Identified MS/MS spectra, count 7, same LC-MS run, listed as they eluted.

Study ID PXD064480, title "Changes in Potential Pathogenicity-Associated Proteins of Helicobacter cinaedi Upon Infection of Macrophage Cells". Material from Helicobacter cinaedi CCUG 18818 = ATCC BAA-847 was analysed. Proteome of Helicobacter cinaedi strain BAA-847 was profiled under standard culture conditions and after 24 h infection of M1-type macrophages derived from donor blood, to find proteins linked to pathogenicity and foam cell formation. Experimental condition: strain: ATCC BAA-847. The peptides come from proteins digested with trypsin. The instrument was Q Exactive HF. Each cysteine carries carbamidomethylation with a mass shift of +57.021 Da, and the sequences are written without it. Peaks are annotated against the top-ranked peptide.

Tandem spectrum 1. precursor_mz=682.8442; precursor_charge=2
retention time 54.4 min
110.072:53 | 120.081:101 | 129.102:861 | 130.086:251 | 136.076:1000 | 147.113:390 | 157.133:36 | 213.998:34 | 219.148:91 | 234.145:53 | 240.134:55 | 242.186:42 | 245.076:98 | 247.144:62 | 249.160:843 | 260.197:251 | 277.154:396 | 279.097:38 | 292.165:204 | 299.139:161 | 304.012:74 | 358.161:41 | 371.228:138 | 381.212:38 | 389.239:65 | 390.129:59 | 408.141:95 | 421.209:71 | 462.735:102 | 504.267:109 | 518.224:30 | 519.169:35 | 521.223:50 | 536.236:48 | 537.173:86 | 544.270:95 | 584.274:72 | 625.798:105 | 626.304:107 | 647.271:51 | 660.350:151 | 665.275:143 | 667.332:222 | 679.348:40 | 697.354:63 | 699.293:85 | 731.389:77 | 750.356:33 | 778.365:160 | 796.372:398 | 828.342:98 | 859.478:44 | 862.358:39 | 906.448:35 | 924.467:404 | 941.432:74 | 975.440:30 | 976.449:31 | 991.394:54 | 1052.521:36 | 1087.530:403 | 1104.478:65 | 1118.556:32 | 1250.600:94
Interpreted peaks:
129.102  y1-H2O
130.086  y1-NH3
136.076  imm(Y)
147.113  y1
242.186  y2-H2O
245.076  int. DE
249.160  a2
260.197  y2
277.154  b2
279.097  int. YD
292.165  int. YK
358.161  int. DEI
371.228  y3-H2O
389.239  y3
390.129  int. EYD-H2O
408.141  int. EYD
421.209  int. YKE
462.735  y7^2
504.267  y4
521.223  int. YDEI
536.236  int. KEYD
544.270  y8^2
584.274  int. YYKE
625.798  y9^2
626.304  y9^2 iso1
667.332  y5
679.348  b5-H2O
697.354  b5
778.365  y6-H2O
796.372  y6
906.448  y7-H2O
924.467  y7
975.440  b7
976.449  b7 iso1
1087.530  y8
1104.478  b8
1250.600  y9
Suggested sequence: IYYKEYDEIK as its M+1 isotope
Confidence: confident
Runners-up: nothing close

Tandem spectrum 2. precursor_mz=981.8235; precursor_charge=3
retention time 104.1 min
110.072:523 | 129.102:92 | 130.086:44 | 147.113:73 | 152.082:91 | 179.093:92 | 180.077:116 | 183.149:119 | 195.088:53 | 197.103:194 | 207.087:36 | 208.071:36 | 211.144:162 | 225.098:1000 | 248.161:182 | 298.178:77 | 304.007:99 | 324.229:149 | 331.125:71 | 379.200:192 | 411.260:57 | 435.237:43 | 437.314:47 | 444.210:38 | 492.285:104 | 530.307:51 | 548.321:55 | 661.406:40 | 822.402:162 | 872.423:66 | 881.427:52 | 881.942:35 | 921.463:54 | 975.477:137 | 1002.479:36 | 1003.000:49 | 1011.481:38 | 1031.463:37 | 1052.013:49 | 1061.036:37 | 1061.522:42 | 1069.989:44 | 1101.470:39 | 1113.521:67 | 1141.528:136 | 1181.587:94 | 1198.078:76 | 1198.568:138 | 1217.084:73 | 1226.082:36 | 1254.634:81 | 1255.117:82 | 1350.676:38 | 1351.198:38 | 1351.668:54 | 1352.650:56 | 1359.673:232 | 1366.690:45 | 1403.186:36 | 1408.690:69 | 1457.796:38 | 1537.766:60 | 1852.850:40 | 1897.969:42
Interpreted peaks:
110.072  imm(H)
129.102  y1-H2O
130.086  y1-NH3
147.113  y1
183.149  int. PI-CO
197.103  a2
207.087  b2-H2O
211.144  int. PI
225.098  b2
248.161  y2
298.178  int. SPI
324.229  int. PII
331.125  int. SNE
379.200  y3
411.260  int. SPII
435.237  b4
437.314  int. PIIL
444.210  int. SNEI
492.285  y4
530.307  b5-H2O
548.321  b5
661.406  b6
822.402  y7
872.423  b17-H2O^2
881.427  b17^2
921.463  y8
975.477  parent-H2O^3
1002.479  b19-H2O^2
1003.000  b19-NH3^2
1011.481  b19^2
1052.013  b20-H2O^2
1061.036  b20^2
1141.528  y21^2
1181.587  y10
1198.078  y22^2
1217.084  b23-H2O^2
1226.082  b23^2
1254.634  y23^2
1350.676  y25-H2O^2
1352.650  y12
1359.673  y25^2
1403.186  y26^2
1852.850  y17
Suggested sequence: HSPIILGSWVGGDRDGNPYVSNEIMTK as its M+1 isotope
Confidence: confident
Runners-up: nothing close

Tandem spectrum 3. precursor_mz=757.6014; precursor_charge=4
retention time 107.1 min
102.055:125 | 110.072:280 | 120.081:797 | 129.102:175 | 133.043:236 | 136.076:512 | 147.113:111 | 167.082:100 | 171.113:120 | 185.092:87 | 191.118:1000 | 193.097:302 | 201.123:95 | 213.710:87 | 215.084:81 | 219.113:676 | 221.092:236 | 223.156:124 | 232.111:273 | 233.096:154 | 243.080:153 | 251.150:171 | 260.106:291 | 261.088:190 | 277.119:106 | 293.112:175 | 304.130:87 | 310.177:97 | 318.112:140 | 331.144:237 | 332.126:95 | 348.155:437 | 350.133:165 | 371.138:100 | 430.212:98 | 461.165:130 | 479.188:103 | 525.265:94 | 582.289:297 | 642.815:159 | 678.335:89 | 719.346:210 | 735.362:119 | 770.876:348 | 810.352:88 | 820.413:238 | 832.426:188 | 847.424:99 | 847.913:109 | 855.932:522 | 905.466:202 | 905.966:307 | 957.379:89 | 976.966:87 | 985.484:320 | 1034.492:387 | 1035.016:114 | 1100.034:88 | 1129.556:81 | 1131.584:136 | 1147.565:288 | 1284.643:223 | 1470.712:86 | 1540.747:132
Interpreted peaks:
102.055  imm(E)
110.072  imm(H)
120.081  imm(F)
129.102  y1-H2O
133.043  imm(C(cam))
136.076  imm(Y)
147.113  y1
171.113  int. VA
191.118  a2
193.097  int. GY-CO
201.123  int. LS
219.113  b2
221.092  int. GY
223.156  int. HL-CO
232.111  int. VC-CO
233.096  int. EM-CO
243.080  int. EM-H2O
251.150  int. HL
260.106  int. VC
261.088  int. EM
277.119  int. FE
293.112  int. YE
310.177  y2
318.112  int. MEG
331.144  int. CVA
332.126  int. EGY-H2O
348.155  b3
350.133  int. EGY
430.212  int. VCVA
479.188  b4
525.265  y4
582.289  y5
642.815  y11^2
678.335  y12^2
719.346  y6
735.362  y13^2
770.876  y14^2
820.413  y15^2
832.426  y7
847.424  y16-NH3^2
855.932  y16^2
905.466  y17^2
905.966  y17^2 iso1
957.379  b8
976.966  y18-NH3^2
985.484  y18^2
1034.492  y9
1035.016  y19^2
1129.556  y10-H2O
1147.565  y10
1284.643  y11
1540.747  y14
Suggested sequence: AFEMEGYEVCVAVANAHLSDIHGNTYK as its M+2 isotope
Confidence: confident
Runners-up: nothing close

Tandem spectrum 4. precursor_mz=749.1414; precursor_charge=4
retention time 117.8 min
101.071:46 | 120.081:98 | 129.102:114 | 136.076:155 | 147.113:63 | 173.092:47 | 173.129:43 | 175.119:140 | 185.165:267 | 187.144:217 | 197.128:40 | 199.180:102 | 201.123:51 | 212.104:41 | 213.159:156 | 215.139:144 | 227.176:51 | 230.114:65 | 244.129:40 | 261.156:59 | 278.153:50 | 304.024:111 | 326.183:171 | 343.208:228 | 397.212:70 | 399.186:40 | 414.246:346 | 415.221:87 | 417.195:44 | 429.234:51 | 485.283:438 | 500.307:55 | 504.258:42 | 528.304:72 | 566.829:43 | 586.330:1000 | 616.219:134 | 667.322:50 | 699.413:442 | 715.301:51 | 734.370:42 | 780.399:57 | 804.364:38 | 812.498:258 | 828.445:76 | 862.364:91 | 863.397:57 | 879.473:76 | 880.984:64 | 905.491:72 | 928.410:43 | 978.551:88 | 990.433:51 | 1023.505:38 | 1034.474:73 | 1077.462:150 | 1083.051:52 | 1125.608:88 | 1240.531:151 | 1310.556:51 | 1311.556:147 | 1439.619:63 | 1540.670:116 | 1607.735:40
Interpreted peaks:
101.071  imm(Q)
120.081  imm(F)
136.076  imm(Y)
173.092  int. TA
175.119  y1
185.165  a2
187.144  int. IT-CO
197.128  int. IT-H2O
199.180  int. IL-CO
212.104  int. TQ-H2O
213.159  b2
215.139  int. IT
227.176  int. IL
230.114  int. TQ
244.129  int. TAA
326.183  y3-NH3
343.208  y3
397.212  b4-H2O
414.246  y4
415.221  b4
417.195  int. SDIT
485.283  y5
500.307  a5
528.304  b5
586.330  y6
699.413  y7
812.498  y8
828.445  b8
1034.474  b18^2
1083.051  y19^2
Suggested sequence: LVSDITQAYSQFVRDDNDILITAAPAR as its M+1 isotope
Confidence: fairly confident
Runners-up: nothing close

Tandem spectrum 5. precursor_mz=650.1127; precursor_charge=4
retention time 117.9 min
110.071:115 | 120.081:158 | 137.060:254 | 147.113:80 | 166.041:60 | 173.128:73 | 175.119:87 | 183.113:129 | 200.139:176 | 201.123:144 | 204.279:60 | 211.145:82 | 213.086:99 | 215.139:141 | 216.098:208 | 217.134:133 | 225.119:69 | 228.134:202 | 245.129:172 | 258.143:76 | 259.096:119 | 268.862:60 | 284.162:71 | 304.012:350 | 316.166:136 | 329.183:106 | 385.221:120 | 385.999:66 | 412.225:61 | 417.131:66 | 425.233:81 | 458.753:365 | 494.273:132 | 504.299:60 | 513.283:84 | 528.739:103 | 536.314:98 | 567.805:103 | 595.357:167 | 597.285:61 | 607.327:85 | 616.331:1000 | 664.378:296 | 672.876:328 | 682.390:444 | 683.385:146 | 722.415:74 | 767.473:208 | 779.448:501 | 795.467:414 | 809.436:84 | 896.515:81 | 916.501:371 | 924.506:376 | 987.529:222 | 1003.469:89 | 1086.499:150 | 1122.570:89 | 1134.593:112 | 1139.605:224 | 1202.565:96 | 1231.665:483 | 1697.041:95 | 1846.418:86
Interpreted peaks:
110.071  imm(H)
120.081  imm(F)
175.119  y1
200.139  int. NI-CO
201.123  a2
211.145  int. PI
216.098  int. TN
217.134  int. PF-CO
228.134  int. NI
245.129  int. PF
316.166  int. PFA
329.183  int. TNI
385.221  b3
458.753  y8^2
494.273  y9^2
513.283  b9^2
536.314  y4
567.805  y10^2
595.357  b5
607.327  y11-H2O^2
616.331  y11^2
664.378  b6-H2O
672.876  y12^2
682.390  b6
683.385  b12^2
722.415  y6
767.473  a7
779.448  y7
795.467  b7
896.515  a8
916.501  y8
924.506  b8
987.529  y9
1122.570  b10-NH3
1134.593  y10
1139.605  b10
1231.665  y11
Suggested sequence: DIRPISIETNILPFAHGSVLFTR as its M+1 isotope
Confidence: confident
Runners-up: nothing close

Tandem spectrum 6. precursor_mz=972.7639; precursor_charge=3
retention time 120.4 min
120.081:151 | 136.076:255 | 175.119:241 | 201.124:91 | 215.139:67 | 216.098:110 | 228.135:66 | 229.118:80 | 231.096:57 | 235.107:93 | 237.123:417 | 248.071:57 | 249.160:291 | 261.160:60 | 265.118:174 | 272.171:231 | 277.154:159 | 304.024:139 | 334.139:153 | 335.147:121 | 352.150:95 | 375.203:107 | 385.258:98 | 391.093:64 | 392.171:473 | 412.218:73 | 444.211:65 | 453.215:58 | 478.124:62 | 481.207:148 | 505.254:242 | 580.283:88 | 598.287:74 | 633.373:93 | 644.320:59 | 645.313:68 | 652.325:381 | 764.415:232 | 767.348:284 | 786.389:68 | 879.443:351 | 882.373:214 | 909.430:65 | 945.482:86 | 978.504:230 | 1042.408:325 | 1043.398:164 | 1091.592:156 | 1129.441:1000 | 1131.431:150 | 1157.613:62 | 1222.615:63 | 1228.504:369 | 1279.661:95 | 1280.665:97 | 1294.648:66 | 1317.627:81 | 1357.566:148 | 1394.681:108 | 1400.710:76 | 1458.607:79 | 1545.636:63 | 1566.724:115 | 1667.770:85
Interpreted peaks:
120.081  imm(F)
136.076  imm(Y)
175.119  y1
201.124  int. SL
215.139  int. LT
216.098  int. TN
228.135  int. NL
229.118  int. VE
231.096  int. TE
235.107  int. SF
237.123  a2
248.071  int. SC
261.160  int. FL
265.118  b2
334.139  b3-H2O
335.147  y2
352.150  b3
391.093  int. CDD
392.171  y3
444.211  int. TNLD
478.124  int. SCDD
481.207  b4-H2O
505.254  y4
580.283  b5-H2O
598.287  b5
652.325  y5
767.348  y6
882.373  y7
909.430  b8-H2O
1042.408  y8
1129.441  y9
1228.504  y10
1357.566  y11
1458.607  y12
1545.636  y13
Suggested sequence: TYSFVESLTNLDSTEVSCDDFLGCR as its M+1 isotope
Confidence: confident
Runners-up: nothing close

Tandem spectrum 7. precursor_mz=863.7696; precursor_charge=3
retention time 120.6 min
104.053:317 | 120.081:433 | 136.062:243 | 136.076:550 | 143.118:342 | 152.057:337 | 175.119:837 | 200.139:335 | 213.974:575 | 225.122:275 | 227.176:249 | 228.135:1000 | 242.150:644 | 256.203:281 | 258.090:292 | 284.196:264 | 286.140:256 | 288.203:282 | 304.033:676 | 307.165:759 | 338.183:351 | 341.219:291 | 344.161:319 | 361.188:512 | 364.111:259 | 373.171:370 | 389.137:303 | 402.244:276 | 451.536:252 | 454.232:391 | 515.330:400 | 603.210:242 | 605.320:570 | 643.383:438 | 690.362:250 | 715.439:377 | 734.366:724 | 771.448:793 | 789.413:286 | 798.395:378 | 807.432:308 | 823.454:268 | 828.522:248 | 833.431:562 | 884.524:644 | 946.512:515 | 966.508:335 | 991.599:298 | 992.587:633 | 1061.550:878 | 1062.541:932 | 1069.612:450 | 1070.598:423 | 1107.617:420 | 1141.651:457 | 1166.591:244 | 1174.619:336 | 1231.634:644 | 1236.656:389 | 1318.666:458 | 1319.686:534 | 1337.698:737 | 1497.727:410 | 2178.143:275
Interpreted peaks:
104.053  imm(M)
175.119  y1
225.122  b2-NH3
242.150  b2
286.140  int. GLD
288.203  y2
338.183  int. HTV
341.219  b3
373.171  int. SGLD
605.320  y4
690.362  b6-H2O
734.366  y5
789.413  b7-H2O
807.432  b7
833.431  y6
946.512  y7
1061.550  y8
1174.619  y9
1231.634  y10
1318.666  y11
Suggested sequence: LQVEHTVSEM[+15.9949]VSGLDLVEWMIR as its M+2 isotope
Confidence: confident
Runners-up: nothing close